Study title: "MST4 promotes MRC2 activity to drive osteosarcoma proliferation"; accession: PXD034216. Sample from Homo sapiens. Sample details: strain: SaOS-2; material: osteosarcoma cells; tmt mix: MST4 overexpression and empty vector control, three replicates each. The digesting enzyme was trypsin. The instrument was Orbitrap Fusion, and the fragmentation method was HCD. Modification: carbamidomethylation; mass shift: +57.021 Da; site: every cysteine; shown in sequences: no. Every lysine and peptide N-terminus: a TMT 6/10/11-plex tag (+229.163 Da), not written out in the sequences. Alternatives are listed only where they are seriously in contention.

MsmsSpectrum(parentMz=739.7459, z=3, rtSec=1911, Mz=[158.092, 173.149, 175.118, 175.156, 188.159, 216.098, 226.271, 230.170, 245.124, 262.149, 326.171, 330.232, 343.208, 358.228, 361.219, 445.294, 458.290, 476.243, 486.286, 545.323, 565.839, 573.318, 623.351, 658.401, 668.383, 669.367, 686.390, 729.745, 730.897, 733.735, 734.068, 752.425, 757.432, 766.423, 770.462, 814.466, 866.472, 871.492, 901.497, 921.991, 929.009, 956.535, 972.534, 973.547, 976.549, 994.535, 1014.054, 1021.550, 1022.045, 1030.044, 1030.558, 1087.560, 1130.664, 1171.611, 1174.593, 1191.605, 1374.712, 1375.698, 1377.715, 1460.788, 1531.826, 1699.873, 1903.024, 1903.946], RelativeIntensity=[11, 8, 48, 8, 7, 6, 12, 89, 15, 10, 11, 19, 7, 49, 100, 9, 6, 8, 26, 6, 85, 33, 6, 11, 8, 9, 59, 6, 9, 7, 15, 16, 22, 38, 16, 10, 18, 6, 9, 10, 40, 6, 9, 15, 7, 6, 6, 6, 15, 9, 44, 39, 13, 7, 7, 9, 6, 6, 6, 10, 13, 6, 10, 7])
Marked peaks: y1-NH3+ at 158.09, y1+ at 175.12, internal QS at 216.10, intact tag at 230.17, y2-NH3+ at 245.12, y2+ at 262.15, internal PID at 326.17, a1+ at 330.23, y3-H2O+ at 343.21, b1+ at 358.23, y3+ at 361.22, internal SK at 445.29, a2+ at 458.29, y4+ at 476.24, b2+ at 486.29, a3+ at 545.32, y8++ at 565.84, b3+ at 573.32, y9++ at 623.35, b4-H2O+ at 668.38, b4-NH3+ at 669.37, b4+ at 686.39, y12++ at 730.90, parent-H2O+++ at 733.74, parent-NH3+++ at 734.07, b5+ at 757.43, b11++ at 766.42, b6+ at 814.47, y15++ at 866.47, b13++ at 871.49, b7+ at 901.50, y16-NH3++ at 921.99, b14++ at 929.01, b8+ at 972.53, b16++ at 1022.05, b9+ at 1087.56, y8+ at 1130.66, b10+ at 1174.59, y12+ at 1460.79, b11+ at 1531.83
Top candidate: QQSIAGSADSKPIDVSR
Est. probability: 0.99
Other contenders: nothing close
Mods: only the fixed ones
Elemental formula: C88[13C]8H163N25[15N]2O32
Calculated monoisotopic mass: 2216.2167 Da
Precursor mass error: -0.4 ppm
Explained intensity: 79%
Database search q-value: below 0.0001
Protein match: Aminoacyl tRNA synthase complex-interacting multifunctional protein 1 (AIMP1, Q12904)
Precursor neutral mass: 2216.216 Da
Stretches of unproven order: P12-I13